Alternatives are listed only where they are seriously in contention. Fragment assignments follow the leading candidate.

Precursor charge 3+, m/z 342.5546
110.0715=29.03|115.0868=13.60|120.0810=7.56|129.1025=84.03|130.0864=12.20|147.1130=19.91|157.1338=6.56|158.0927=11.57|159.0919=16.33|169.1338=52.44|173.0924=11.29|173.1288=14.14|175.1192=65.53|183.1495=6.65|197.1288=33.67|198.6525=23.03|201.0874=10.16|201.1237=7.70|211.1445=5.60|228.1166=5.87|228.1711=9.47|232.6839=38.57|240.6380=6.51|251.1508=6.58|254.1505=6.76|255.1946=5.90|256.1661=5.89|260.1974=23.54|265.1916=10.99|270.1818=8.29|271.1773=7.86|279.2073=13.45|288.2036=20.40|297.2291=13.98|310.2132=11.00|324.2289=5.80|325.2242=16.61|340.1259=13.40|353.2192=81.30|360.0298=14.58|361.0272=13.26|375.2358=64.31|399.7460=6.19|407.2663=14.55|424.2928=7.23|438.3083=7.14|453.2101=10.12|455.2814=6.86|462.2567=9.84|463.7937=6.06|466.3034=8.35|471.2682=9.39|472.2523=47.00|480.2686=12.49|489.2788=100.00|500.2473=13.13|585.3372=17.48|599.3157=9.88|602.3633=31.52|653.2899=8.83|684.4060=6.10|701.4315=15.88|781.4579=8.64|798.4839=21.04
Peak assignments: y1-NH3 158.0927; internal PV-CO 169.1338; internal SI-CO 173.1288; y1 175.1192; internal PV 197.1288; internal SI 201.1237; b2-NH3 211.1445; b2 228.1711; y2-NH3 271.1773; y2 288.2036; a3 297.2291; internal PVL 310.2132; b3 325.2242; y3 375.2358; y7++ 399.7460; b4-NH3 407.2663; b4 424.2928; internal KPVL 438.3083; y8-NH3++ 455.2814; y8++ 463.7937; y4-H2O 471.2682; y4-NH3 472.2523; y4 489.2788; y5-NH3 585.3372; y5 602.3633; y6-NH3 684.4060; y6 701.4315; y7-NH3 781.4579; y7 798.4839
Sequence: VKPVLNSIR
Estimated probability: 0.99
Modified residues: none
Formula: C46H84N14O12
Mass error: +2.6 ppm
Matched intensity: 53%
Observed mass: 1024.642 Da
Residues the ladder does not order: none

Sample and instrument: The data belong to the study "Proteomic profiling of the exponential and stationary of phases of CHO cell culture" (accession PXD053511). The biological source of the sample is Cricetulus griseus. The sample: strain: CHO-K1GS (non-antibody producing); material: cell pellet; medium: CD FortiCHO with 4 mM L-glutamine; treatment: cycloheximide before harvest; dose: 100 µg/ml for 5 min; time: 96 h (exponential phase). Digestion was done with trypsin. Instrument: Orbitrap Eclipse, HCD.